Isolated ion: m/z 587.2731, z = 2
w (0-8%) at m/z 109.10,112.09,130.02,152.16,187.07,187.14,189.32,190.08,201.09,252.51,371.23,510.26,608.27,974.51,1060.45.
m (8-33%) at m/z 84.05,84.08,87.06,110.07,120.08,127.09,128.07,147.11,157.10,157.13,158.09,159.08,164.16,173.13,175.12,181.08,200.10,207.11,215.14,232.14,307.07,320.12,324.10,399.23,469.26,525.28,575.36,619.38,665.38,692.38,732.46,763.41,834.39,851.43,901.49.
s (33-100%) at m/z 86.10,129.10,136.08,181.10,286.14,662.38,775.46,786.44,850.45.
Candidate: YC[Carbamidomethyl]SASIM[Oxidation]LGR
Chance of being right: 0.99
Mods: carbamidomethylation on C2 and oxidation on M7; Precursor error: -0.1 ppm; Intensity explained: 30%; Backbone bonds with an ion: 5 of 9; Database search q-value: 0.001; From protein: OsmC family protein (ALP65_02150, O05133); Residues: 116-125; Species: Pseudomonas aeruginosa; Residues the ladder does not order: Y1-C2, S5-L8
Fragment ions: 175.12 y1; 232.14 y2; 692.38 y6; 763.41 y7; 850.45 y8; 324.10 b2; 158.09 y1-NH3; 86.10 imm(L/I); 112.09 imm(R-NH3); 136.08 imm(Y)

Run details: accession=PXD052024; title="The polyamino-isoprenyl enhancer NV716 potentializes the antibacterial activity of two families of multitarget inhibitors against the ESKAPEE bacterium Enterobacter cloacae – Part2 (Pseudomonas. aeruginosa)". The material is from Pseudomonas aeruginosa BWHPSA046. Conditions of this sample: strain: PAO1; material: total cell lysate; extract: streptavidin enrichment of desthiobiotin-clicked proteins. The digestion used trypsin. Instrument of acquisition: Q Exactive Plus. Multiply charged fragments may be listed at their singly charged m/z, since the data were charge-deconvoluted.